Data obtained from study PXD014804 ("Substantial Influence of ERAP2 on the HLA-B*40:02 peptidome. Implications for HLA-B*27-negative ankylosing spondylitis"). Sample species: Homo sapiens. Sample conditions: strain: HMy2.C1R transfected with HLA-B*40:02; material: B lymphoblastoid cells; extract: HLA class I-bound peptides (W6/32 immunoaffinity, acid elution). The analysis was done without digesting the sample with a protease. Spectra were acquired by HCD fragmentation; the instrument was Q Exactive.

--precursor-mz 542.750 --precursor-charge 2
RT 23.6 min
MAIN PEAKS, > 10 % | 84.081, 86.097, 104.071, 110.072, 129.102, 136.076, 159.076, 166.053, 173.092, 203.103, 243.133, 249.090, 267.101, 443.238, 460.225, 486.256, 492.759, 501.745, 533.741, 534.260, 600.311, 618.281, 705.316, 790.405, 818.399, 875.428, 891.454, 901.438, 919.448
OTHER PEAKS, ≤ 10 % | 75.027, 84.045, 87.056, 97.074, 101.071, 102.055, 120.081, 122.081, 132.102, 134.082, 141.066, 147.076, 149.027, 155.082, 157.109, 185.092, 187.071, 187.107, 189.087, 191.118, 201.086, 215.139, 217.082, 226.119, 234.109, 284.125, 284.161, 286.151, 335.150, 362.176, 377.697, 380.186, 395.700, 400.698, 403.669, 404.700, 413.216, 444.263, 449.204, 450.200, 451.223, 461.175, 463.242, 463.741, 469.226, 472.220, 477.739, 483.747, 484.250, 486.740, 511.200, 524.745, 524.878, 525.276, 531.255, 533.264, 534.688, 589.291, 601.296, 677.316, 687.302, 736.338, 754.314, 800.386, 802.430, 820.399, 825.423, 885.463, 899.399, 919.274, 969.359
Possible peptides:
  RESSASSLTM(ox) (almost certain)
Modifications: oxidation on M10 | Chemical formula: C41H73N13O19S | Bond coverage: 6 of 9 | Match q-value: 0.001 | Taxon: Homo sapiens | Residues the ladder does not order: R1-E2, S3-A5
Peaks accounted for: immonium E-H2O at 84.045, immonium L/I at 86.097, immonium E at 102.055, int. SA-H2O at 141.066, int. SA at 159.076, y_1 at 166.053, int. ES-CO at 189.087, y_2-CH4SO at 203.103, int. LT at 215.139, int. ES at 217.082, y_2-H2O at 249.090, y_2 at 267.101, b_2 at 286.151, y_3-H2O at 362.176, y_3 at 380.186, b_8-H2O++ at 400.698, y_4-H2O at 449.204, b_9-H2O++ at 451.223, b_9++ at 460.225, b_5 at 531.255, precursor-H2O++ at 533.741, b_6 at 618.281, b_7-H2O at 687.302, b_7 at 705.316, a_8 at 790.405, b_8-H2O at 800.386, b_8 at 818.399, a_9 at 891.454, b_9-H2O at 901.438, b_9 at 919.448